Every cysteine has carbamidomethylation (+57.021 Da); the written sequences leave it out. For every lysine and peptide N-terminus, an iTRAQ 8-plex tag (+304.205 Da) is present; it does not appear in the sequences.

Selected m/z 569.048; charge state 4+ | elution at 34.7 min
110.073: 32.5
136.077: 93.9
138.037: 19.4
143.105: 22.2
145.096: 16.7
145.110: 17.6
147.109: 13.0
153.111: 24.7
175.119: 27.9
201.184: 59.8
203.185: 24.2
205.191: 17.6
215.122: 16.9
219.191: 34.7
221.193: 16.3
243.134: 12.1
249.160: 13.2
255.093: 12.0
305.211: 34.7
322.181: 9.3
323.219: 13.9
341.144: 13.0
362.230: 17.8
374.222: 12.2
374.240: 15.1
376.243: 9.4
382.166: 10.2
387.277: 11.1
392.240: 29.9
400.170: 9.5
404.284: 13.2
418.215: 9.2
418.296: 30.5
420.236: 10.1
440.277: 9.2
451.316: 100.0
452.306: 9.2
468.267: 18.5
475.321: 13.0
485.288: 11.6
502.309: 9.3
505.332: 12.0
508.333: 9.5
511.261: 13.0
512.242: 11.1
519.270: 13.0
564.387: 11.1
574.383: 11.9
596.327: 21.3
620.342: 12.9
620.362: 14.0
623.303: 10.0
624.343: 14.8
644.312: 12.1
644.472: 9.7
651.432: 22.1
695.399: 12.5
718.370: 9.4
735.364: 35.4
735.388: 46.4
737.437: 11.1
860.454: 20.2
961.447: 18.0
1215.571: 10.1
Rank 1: SLDDPENASFLESIK
Probability: 99%
Other possibilities: none found
Modifications: only the fixed ones | Matched intensity: 25% | Cleavages seen: 8 of 14 | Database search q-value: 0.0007 | Precursor neutral mass: 2272.163 Da | Stretches of unproven order: P5-E6, N7-E12
Annotation: 305.211: intact tag, 341.144: internal-PEN, 392.240: b1, 451.316: y1, 505.332: b2, 564.387: y2, 620.362: b3, 651.432: y3, 735.388: b4, 961.447: b6, 1215.571: b9-18

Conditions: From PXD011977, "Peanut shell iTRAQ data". This one is from Arachis hypogaea. Sample details: run type: fraction series; material: shell; extract: high-pH reversed-phase peptide fraction; itraq channels: mixed treatment conditions. Enzymatic digestion was performed using trypsin. The instrument in this experiment was TripleTOF 5600.